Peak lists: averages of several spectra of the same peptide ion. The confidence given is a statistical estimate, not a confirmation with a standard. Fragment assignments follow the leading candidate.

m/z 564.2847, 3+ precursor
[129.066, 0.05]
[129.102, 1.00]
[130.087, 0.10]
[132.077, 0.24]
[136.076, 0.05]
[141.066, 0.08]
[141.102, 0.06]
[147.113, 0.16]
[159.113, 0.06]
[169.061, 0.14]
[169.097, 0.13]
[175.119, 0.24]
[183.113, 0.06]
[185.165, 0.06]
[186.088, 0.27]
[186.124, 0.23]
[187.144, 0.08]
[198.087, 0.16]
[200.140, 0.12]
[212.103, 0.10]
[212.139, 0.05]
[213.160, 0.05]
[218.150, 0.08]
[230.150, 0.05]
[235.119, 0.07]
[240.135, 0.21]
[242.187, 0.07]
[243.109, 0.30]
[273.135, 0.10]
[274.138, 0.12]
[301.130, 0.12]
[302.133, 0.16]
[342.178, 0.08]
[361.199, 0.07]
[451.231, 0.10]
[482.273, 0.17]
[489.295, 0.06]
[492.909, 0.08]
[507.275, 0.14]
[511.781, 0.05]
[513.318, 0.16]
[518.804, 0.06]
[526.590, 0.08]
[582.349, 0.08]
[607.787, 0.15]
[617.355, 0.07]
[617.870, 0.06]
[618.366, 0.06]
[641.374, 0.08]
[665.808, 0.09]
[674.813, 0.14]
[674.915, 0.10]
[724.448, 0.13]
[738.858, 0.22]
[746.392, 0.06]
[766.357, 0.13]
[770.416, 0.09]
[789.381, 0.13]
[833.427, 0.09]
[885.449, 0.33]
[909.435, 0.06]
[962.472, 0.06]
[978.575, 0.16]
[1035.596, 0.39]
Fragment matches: y1 +R at 175.119; y2 +W at 361.199; y3 +K at 489.295; y4 +Q at 617.355; y5 +E at 746.392; y6 +S at 833.427; y7 +E at 962.472; y10 2+ +EEQ at 674.813; y11 2+ +K at 738.858; y11 3+ at 492.909; y12 2+ +T at 789.381; y12 3+ at 526.590; a2 at 187.144
Top candidate: LTKEEQESEQKWR 99%
Modified residues: none; Formula: C72H115N21O26; Matched intensity: 16%; Cleavages seen: 10 of 12; Species: Escherichia coli

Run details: Organism: Escherichia coli. Acquired with HCD fragmentation.